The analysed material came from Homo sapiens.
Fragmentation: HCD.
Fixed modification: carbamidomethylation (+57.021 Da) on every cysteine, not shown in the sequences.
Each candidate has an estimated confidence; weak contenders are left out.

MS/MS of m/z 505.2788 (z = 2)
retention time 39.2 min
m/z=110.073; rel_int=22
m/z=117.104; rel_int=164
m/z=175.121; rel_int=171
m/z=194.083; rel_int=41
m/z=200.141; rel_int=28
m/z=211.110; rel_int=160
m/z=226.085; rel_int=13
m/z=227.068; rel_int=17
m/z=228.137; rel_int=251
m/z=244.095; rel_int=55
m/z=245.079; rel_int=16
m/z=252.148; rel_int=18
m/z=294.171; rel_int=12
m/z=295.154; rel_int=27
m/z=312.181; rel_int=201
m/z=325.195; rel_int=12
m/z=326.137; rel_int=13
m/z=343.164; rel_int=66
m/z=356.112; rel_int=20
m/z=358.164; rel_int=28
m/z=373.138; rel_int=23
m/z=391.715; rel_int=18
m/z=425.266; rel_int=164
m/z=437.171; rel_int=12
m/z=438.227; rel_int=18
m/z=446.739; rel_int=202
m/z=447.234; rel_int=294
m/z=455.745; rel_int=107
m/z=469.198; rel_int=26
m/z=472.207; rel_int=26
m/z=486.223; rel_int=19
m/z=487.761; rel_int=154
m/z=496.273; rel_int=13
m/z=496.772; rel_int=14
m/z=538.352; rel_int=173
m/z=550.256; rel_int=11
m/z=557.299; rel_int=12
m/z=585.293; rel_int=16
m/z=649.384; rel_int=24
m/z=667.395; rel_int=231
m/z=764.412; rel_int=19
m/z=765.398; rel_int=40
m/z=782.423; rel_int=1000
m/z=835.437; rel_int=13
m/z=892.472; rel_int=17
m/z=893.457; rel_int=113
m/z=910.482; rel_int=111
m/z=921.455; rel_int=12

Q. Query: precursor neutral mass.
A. Subtract 1.00728 from the m/z and multiply the result by 2: 1008.543 Da.

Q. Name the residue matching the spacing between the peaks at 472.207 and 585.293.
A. Between the peaks lies a gap of 113.086, matching leucine or isoleucine (L/I), for which the residue mass is 113.084.

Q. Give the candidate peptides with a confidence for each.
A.
* VQDELIHR	confident

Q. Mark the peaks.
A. 782.423 [y6] | 447.234 [y7-NH3(2+)] | 228.137 [b2] | 667.395 [y5] | 446.739 [y7-H2O(2+)] | 312.181 [y2] | 538.352 [y4] | 175.121 [y1] | 425.266 [y3] | 211.110 [b2-NH3] | 893.457 [y7-NH3] | 910.482 [y7] | 455.745 [y7(2+)] | 343.164 [b3] | 244.095 [internal-QD] | 765.398 [y6-NH3] | 358.164 [internal-DEL] | 200.141 [a2] | 295.154 [y2-NH3] | 472.207 [b4] | 649.384 [y5-H2O] | 373.138 [internal-QDE] | 110.073 [imm. H] | 764.412 [y6-H2O] | 486.223 [internal-QDEL] | 391.715 [y6(2+)] | 227.068 [internal-DE-H2O] | 892.472 [y7-H2O] | 245.079 [internal-DE] | 585.293 [b5] | 496.772 [parent-H2O(2+) M+1] | 326.137 [b3-NH3] | 496.273 [parent-H2O(2+)] | 835.437 [b7] | 557.299 [a5] | 325.195 [y5-H2O(2+)] | 294.171 [y2-H2O]

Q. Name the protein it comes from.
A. Epidermal growth factor receptor kinase substrate 8 (EPS8, Q12929), residues 690 to 697.

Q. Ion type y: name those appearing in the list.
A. y1, y2, y3, y4, y5, y6 and y7.